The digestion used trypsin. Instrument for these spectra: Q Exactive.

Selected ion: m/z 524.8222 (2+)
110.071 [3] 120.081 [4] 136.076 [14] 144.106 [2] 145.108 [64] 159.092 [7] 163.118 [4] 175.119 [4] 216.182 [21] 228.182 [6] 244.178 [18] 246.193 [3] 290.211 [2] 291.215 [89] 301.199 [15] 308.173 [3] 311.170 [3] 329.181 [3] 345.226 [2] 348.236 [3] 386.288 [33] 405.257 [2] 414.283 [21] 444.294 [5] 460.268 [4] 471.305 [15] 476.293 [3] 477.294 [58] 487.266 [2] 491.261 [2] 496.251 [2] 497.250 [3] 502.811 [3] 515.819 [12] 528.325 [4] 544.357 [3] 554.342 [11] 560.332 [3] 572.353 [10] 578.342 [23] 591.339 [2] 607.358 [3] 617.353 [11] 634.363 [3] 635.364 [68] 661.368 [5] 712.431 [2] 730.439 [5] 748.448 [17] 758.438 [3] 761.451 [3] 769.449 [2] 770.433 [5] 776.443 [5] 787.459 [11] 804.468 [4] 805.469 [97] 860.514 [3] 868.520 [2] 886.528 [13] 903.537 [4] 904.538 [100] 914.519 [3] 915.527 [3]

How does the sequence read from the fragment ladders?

The uncharged mass of the precursor at m/z 524.8222 (2+) is 1047.630 Da.

y ions, from the C-terminus, starting at water plus a proton (19.018):
y1 291.215: +272.197 = K(+144.10)
y2 477.294: +186.079 = W
y3 578.342: +101.048 = T
y4 635.364: +57.022 = G
y5 748.448: +113.084 = L/I
y6 805.469: +57.021 = G
Last y -> MH+ (whole peptide): 243.17 = V with the terminal +144.10

Start at 1.007 (a proton) and follow the b series from the N-terminus:
b1 244.178: +243.171 = V with the terminal +144.10
b2 301.199: +57.021 = G
b3 414.283: +113.084 = L/I
b4 471.305: +57.022 = G
b5 572.353: +101.048 = T
b6 758.438: +186.085 = W
The last b ion falls 272.19 short of MH+ minus water, which corresponds to K(+144.10)

The spectrum is assigned to [+144.1021]-VGLGTWK[+144.1021], calculated mass 1047.632 Da. The ladders do not distinguish L from I.

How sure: 99%
Peak assignments:
- whole tag, 145.108
- imm. W, 159.092
- a1, 216.182
- b1, 244.178
- y1, 291.215
- b2, 301.199
- internal GLGT, 329.181
- a3, 386.288
- b3, 414.283
- y2-17, 460.268
- b4, 471.305
- y2, 477.294
- parent-18(2+), 515.819
- a5, 544.357
- b5-18, 554.342
- y3-18, 560.332
- b5, 572.353
- y3, 578.342
- y4-18, 617.353
- y4, 635.364
- y5-18, 730.439
- y5, 748.448
- b6, 758.438
- y6-18, 787.459
- y6, 805.469